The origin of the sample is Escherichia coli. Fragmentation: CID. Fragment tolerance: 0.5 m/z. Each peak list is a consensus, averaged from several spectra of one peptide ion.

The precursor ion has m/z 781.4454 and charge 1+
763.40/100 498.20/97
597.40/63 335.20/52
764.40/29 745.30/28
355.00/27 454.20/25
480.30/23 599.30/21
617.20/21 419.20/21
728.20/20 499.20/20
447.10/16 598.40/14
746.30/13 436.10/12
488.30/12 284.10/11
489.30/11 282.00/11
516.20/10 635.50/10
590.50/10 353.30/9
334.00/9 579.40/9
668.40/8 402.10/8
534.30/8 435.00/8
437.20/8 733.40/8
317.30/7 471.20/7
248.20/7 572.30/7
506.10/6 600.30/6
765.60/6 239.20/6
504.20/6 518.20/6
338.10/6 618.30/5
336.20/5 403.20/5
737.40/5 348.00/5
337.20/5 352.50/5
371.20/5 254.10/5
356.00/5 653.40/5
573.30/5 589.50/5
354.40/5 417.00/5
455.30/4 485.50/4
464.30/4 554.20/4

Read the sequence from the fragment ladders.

Precursor (1+) at m/z 781.4454: neutral mass 780.438 Da.

The y series is read from the C-terminus and starts from water plus a proton (19.018):
y(n) 335.20: +316.18 = a gap that this step does not resolve
y(n) 498.20: +163.00 = Y
y(n) 597.40: +99.20 = V
y(n) 668.40: +71.00 = A
Mass difference, last y ion to MH+: 113.05 = L/I

Stepping through the b ions from the N-terminus, beginning from a proton (1.007):
b(n) 284.10: +283.09 = possibly P + W (order not shown)
b(n) 447.10: +163.00 = Y
b(n) 534.30: +87.20 = S
b(n) 635.50: +101.20 = T
From the end of the b ladder to the whole peptide (MH+, less water): 127.93 = K/Q

Match: LAVYSTK, calculated mass 780.438 Da. Caveat: nothing in these steps tells L from I or K from Q.

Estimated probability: 0.99
Matched peaks: parent-H2O (763.40); y4 (498.20); y5 (597.40); y3 (335.20); y4-H2O (480.30); b6-H2O (617.20); a4 (419.20); y4 isotope (499.20); b4 (447.10); y5 isotope (598.40); b3 (284.10); b5-H2O (516.20); b6 (635.50); y6 (668.40); b5 (534.30); b6-H2O isotope (618.30)